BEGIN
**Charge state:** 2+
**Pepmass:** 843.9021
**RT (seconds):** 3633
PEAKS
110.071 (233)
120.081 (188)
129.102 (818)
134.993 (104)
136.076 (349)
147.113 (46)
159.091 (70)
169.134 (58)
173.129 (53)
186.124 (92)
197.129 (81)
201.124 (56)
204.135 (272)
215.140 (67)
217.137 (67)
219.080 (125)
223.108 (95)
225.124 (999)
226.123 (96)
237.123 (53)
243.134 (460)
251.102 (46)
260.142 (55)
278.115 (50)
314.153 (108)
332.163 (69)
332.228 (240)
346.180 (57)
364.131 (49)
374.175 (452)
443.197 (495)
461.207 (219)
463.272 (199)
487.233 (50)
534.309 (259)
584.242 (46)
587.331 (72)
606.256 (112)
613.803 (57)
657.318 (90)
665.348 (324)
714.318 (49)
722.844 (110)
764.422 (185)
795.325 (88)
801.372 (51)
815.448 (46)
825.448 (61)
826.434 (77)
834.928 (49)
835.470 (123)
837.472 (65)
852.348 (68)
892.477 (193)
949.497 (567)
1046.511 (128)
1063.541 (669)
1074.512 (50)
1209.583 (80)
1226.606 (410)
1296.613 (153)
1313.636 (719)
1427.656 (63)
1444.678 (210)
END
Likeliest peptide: [+42.0106]-SIMSYNGGAVMAMKGK - 99%
Explained intensity: 83%
Cleavages seen: 13 of 15
From protein: Proteasome subunit beta type-3 (PSMB3, P49720)
Protein's organism: Homo sapiens
Neutral mass: 1685.790 Da
Residues the ladder does not order: S1-I2, G8-A9
Annotated peaks:
y1-H2O: 129.102
imm(Y): 136.076
y1: 147.113
y2-H2O: 186.124
y2: 204.135
a2: 215.140
int. MS: 219.080
int. SY-CO: 223.108
b2-H2O: 225.124
b2: 243.134
int. SY: 251.102
int. MK: 260.142
int. YN: 278.115
int. IMS-H2O: 314.153
int. IMS: 332.163
y3: 332.228
a3: 346.180
b3: 374.175
b4-H2O: 443.197
b4: 461.207
y4: 463.272
y5: 534.309
b5-H2O: 606.256
y12++: 613.803
y13++: 657.318
y6: 665.348
y14++: 722.844
y7: 764.422
y9: 892.477
y10: 949.497
y11-NH3: 1046.511
y11: 1063.541
y12-NH3: 1209.583
y12: 1226.606
y13-NH3: 1296.613
y13: 1313.636
y14-NH3: 1427.656
y14: 1444.678

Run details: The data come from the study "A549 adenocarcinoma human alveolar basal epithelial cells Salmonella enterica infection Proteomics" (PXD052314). Species listed for the study: Escherichia coli and Homo sapiens. Recorded for this sample: strain: A549; material: cells. Take into account that no protease digestion was applied to these peptides. Fragmentation: HCD; instrument: Orbitrap Exploris 480.